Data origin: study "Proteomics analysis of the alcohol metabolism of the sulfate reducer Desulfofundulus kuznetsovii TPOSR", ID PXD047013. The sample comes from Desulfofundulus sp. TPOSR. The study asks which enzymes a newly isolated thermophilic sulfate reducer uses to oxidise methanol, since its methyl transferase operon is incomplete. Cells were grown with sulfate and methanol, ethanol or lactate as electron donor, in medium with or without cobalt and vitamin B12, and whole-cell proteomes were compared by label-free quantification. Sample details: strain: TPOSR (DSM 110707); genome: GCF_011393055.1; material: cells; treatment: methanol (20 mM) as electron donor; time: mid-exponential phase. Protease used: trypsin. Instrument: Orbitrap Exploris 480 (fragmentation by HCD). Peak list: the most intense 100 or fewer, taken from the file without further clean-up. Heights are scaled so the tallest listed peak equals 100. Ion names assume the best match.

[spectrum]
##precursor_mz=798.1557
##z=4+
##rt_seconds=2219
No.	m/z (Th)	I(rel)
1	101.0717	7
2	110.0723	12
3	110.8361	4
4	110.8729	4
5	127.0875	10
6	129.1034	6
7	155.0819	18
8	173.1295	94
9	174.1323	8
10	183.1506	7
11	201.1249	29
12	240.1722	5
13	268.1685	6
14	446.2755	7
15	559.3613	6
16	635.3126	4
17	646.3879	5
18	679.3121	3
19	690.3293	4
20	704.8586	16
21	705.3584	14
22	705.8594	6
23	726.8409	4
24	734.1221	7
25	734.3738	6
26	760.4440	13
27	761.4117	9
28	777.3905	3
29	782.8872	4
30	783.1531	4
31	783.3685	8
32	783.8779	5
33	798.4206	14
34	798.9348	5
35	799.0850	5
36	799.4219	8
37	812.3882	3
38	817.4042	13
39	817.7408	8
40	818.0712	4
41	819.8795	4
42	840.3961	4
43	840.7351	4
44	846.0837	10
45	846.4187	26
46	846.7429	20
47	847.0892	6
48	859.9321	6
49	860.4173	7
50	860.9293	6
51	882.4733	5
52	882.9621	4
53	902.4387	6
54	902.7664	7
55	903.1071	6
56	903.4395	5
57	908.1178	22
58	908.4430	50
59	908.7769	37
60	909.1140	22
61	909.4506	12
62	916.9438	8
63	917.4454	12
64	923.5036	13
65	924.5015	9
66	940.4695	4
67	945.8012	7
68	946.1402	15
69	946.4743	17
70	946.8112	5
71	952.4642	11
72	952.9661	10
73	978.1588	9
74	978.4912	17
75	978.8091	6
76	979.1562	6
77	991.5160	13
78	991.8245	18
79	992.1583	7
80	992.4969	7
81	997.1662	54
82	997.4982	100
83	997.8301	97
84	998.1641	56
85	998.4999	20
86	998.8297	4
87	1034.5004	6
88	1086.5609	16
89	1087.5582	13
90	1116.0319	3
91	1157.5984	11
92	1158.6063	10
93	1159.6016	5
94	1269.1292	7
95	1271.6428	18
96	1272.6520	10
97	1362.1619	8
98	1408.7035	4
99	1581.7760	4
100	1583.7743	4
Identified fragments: 446.2755 y4 | 559.3613 y5 | 646.3879 y6 | 760.4440 y7 | 923.5036 y8 | 1086.5609 y9 | 1157.5984 y10 | 1271.6428 y11 | 1408.7035 y12 | 704.8586 y12^2 | 761.4117 y13^2 | 882.4733 y15^2 | 846.0837 y23^3 | 908.1178 y24^3 | 945.8012 y25^3 | 978.1588 y26^3 | 997.1662 y27^3 | 201.1249 b2 | 952.4642 b10-NH3 | 173.1295 a2 | 127.0875 int GP-CO | 155.0819 int GP | 268.1685 int GPI | 110.0723 imm. H | 174.1323 a2+i | 705.3584 y12^2+i | 705.8594 y12^2+2i | 846.4187 y23^3+i | 924.5015 y8+i | 946.1402 y25^3+i | 946.4743 y25^3+2i | 946.8112 y25^3+3i | 978.4912 y26^3+i | 997.4982 y27^3+i | 997.8301 y27^3+2i | 998.1641 y27^3+3i | 1087.5582 y9+i | 1158.6063 y10+i | 1159.6016 y10+2i | 1272.6520 y11+i
Possible sequences:
1) TVGPIWSGGNRGEDELLHNAYYNSLSLAR (0.99)
Modifications: none
Molecular formula: C140H213N41O45
Monoisotopic mass: 3188.5639 Da
Error: +9.3 ppm
Intensity explained: 62%
Cleavages seen: 16 of 28
Protein match: O-acetyl-ADP-ribose deacetylase (GFC01_14830, A0A6N7IUC8)
Termini: one end was not made by the enzyme